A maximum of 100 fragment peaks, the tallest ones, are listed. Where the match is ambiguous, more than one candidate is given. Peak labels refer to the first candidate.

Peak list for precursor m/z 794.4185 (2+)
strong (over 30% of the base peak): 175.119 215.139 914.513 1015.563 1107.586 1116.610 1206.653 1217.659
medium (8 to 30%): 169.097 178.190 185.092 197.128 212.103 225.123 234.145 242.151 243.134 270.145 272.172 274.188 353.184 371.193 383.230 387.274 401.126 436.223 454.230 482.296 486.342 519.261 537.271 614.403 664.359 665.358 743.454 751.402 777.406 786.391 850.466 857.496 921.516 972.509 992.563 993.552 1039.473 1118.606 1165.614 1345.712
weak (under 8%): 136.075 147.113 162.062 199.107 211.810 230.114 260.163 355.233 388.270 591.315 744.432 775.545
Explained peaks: y1 175.119, y2 274.188, y3 387.274, y4 486.342, y5 614.403, y6 743.454, y7 857.496, y8 914.513, y9 1015.563, y10 1116.610, y11 1217.659, y12 1345.712, b2 243.134, b3 371.193, y12-H2O++ 664.359, b2-H2O 225.123, b3-H2O 353.184, b4-H2O 454.230, a2 215.139, int QT-H2O 212.103, int QT 230.114, int IQ 242.151
Proposed sequence: EIQTTTGNQ[Deamidated]QVLVR
Match confidence: 80%
Alternative assignments: EIQTTTGN[Deamidated]QQVLVR (15%)
Protein: Retinol dehydrogenase 11 (RDH11, Q8TC12)
Protein positions: 84-97
Protein's organism: Homo sapiens
Precursor neutral mass: 1586.822 Da

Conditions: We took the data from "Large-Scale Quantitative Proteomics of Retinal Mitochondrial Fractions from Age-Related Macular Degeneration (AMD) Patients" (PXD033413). Biological source: Homo sapiens. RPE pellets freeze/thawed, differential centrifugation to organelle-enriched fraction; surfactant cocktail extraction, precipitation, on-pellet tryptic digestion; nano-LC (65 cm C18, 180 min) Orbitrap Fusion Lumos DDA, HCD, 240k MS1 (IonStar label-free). Sample details: material: retinal pigment epithelium, organelle-enriched fraction; clinical group: no AMD (Minnesota Grading System stage 1). The digestion used trypsin. Measured on Orbitrap Fusion Lumos.